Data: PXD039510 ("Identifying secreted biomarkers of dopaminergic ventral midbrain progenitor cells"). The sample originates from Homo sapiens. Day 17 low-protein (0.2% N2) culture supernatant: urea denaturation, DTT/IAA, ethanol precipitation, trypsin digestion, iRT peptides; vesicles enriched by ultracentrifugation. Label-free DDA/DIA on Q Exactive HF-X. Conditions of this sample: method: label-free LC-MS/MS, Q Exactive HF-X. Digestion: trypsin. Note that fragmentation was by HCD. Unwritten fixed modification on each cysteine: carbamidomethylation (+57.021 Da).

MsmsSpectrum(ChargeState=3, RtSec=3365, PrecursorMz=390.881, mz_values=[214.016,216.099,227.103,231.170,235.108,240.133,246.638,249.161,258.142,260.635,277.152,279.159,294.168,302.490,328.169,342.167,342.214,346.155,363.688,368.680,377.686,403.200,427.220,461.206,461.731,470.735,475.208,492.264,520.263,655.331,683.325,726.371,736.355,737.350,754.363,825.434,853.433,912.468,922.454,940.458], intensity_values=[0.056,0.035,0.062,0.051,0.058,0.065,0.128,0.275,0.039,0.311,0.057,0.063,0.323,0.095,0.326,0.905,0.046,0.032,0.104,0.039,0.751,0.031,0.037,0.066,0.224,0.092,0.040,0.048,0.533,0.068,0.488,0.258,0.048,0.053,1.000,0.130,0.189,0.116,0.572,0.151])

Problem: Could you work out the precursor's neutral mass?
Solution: 1169.621 Da, the result of (m/z minus 1.00728) times 3.

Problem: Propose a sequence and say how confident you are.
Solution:
- RHPEYAVSVL (99%)

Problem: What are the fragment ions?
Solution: {"231.170": "y2", "294.168": "b2", "520.263": "b4", "260.635": "b4^2", "683.325": "b5", "342.167": "b5^2", "754.363": "b6", "377.686": "b6^2", "853.433": "b7", "427.220": "b7^2", "940.458": "b8", "470.735": "b8^2", "736.355": "b6-H2O", "368.680": "b6-H2O^2", "922.454": "b8-H2O", "461.731": "b8-H2O^2", "492.264": "a4", "655.331": "a5", "726.371": "a6", "825.434": "a7", "912.468": "a8", "227.103": "int. PE", "235.108": "int. YA", "461.206": "int. PEYA"}